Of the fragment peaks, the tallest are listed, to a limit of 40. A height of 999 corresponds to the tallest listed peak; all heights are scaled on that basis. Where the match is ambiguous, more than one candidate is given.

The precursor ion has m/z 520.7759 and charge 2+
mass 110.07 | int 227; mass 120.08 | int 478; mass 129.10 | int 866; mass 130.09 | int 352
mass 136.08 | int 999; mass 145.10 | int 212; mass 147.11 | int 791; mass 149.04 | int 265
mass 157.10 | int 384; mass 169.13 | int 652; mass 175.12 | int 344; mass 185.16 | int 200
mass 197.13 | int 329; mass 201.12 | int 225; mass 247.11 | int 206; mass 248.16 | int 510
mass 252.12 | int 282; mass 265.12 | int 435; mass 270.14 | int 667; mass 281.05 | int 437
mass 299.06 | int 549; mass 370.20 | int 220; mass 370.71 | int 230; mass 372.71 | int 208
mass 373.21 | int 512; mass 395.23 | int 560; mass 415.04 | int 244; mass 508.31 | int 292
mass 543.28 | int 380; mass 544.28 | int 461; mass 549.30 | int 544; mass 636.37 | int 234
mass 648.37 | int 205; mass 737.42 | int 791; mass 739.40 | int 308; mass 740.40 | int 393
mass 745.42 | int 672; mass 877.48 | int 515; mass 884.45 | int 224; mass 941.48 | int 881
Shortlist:
1) VGM[Oxidation]TQIFTK - 99%
Modifications: oxidation on M3; Elemental formula: C46H77N11O14S; Calculated mass: 1039.5372 Da; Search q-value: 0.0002; Measured neutral mass: 1039.537 Da; Order taken from the database: none
Fragment matches:
147.11,y1 +K
248.16,y2 +T
395.23,y3 +F
508.31,y4 +I
636.37,y5 +Q
737.42,y6 +T
884.45,y7 +M[Oxidation]
941.48,y8 +G
157.10,b2 +VG
130.09,y1-NH3
877.48,y8-CH4SO
129.10,a2
120.08,F immonium

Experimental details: The digesting enzyme was trypsin. Instrument = Orbitrap Fusion; fragmentation = HCD.